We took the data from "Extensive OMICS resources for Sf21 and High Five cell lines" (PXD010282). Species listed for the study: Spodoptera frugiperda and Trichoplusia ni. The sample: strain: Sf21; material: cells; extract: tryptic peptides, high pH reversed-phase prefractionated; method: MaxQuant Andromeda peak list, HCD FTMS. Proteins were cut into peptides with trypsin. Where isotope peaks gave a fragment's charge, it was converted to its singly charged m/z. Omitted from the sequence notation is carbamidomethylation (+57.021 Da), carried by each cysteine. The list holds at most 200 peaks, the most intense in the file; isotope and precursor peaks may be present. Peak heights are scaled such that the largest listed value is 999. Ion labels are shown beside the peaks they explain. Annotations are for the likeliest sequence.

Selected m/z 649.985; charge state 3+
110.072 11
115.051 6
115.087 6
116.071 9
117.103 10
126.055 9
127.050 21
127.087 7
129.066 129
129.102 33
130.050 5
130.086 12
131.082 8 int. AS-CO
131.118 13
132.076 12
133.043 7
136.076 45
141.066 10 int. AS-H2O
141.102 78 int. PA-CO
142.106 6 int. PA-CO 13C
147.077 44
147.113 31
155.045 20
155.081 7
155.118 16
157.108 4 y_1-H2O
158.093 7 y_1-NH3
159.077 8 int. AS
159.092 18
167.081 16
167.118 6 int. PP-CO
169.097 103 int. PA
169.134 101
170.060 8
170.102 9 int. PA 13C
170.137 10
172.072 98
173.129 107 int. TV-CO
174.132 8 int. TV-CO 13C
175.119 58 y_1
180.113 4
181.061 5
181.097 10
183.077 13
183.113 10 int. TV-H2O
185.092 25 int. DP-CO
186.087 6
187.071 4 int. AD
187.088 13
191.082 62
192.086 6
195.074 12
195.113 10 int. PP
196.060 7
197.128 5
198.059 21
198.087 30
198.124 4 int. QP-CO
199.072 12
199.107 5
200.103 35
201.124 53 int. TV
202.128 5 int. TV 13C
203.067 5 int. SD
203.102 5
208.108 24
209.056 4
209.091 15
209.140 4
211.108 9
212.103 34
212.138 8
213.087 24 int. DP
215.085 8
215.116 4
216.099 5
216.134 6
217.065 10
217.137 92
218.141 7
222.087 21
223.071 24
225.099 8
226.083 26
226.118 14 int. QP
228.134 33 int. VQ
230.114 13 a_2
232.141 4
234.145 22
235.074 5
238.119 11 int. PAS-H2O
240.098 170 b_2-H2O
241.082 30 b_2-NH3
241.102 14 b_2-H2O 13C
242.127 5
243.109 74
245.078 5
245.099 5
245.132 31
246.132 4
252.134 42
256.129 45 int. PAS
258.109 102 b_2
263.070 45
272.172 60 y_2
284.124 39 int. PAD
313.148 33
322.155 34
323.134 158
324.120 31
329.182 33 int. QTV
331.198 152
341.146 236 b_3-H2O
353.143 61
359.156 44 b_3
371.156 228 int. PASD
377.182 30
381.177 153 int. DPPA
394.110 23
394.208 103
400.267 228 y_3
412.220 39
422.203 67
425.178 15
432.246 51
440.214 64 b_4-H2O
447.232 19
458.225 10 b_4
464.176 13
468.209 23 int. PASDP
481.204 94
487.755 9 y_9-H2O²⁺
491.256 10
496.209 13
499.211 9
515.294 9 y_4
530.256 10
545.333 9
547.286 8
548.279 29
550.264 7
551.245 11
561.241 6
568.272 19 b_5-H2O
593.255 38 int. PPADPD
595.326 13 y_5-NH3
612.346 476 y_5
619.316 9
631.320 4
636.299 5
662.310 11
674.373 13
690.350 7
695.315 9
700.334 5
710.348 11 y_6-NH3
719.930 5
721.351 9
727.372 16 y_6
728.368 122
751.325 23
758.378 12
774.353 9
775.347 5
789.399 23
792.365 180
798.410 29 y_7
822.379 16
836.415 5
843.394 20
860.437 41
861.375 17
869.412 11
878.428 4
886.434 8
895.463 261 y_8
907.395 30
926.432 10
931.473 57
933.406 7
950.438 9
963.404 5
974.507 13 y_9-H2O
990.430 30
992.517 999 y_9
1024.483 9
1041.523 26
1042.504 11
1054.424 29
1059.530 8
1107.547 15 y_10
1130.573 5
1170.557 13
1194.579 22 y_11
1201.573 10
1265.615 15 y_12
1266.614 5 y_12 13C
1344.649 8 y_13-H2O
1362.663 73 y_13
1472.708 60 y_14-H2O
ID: EQTVQPASDPPADPDKPR
Match probability: 99%
Modifications: none
Cleavages seen: 16 of 17
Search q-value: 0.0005
Neutral mass: 1946.933 Da
Order not shown by the fragments: E1-Q2